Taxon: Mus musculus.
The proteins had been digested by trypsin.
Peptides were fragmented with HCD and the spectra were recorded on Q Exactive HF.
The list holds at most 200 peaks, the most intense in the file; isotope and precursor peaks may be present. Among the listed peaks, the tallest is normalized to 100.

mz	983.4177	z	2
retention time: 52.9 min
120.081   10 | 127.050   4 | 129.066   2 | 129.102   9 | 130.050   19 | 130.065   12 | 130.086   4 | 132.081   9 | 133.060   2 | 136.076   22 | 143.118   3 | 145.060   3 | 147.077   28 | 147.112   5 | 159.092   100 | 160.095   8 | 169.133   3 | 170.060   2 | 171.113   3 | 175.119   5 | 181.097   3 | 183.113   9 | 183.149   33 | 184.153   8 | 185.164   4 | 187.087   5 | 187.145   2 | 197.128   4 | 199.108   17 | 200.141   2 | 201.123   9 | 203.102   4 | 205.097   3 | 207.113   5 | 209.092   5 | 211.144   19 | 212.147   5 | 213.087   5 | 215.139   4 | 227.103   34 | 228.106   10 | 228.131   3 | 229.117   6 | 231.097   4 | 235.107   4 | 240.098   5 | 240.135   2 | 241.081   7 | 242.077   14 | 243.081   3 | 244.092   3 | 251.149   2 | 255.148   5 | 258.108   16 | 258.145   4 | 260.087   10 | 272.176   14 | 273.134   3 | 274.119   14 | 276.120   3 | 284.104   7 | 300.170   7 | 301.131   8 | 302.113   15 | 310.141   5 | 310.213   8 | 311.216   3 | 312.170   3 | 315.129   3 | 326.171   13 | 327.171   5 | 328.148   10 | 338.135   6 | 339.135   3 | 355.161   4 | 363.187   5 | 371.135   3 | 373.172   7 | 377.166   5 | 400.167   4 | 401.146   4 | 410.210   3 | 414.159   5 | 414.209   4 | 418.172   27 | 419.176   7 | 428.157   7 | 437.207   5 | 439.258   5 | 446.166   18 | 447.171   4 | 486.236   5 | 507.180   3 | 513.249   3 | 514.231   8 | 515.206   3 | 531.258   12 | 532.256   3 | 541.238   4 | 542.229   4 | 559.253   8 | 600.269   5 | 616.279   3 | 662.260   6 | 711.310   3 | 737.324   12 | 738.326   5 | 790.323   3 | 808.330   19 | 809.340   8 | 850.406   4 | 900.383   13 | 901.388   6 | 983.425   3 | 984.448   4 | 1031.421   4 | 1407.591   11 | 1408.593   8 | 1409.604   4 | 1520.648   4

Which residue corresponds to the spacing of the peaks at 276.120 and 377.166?
It works out to 101.046, which fits threonine (T) (residue mass 101.048).

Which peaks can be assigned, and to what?
147.077 [y1 +Q] | 276.120 [y2 +E] | 377.166 [y3 +T] | 808.330 [y6 +HYM] | 1407.591 [y12] | 1520.648 [y13 +L] | 145.060 [b2 +GS] | 260.087 [b3 +D] | 446.166 [b4 +W] | 559.253 [b5 +L] | 616.279 [b6 +G] | 129.066 [y1-H2O] | 130.050 [y1-NH3] | 258.108 [y2-H2O] | 790.323 [y6-H2O] | 127.050 [b2-H2O] | 242.077 [b3-H2O] | 428.157 [b4-H2O] | 541.238 [b5-H2O] | 418.172 [a4] | 531.258 [a5] | 983.425 [precursor++] | 315.129 [internal QDA] | 136.076 [immonium Y] | 159.092 [immonium W] | 160.095 [immonium W isotope] | 243.081 [b3-H2O isotope] | 419.176 [a4 isotope] | 447.171 [b4 isotope] | 532.256 [a5 isotope] | 809.340 [y6 isotope] | 1408.593 [y12 isotope] | 1409.604 [y12 2nd isotope]

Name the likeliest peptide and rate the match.
GSDWLGDQDAIHYMTEQ (prob. 99%)

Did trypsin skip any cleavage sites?
None present.

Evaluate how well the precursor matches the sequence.
From the calculated m/z, 983.4178, an error of -0.1 ppm follows.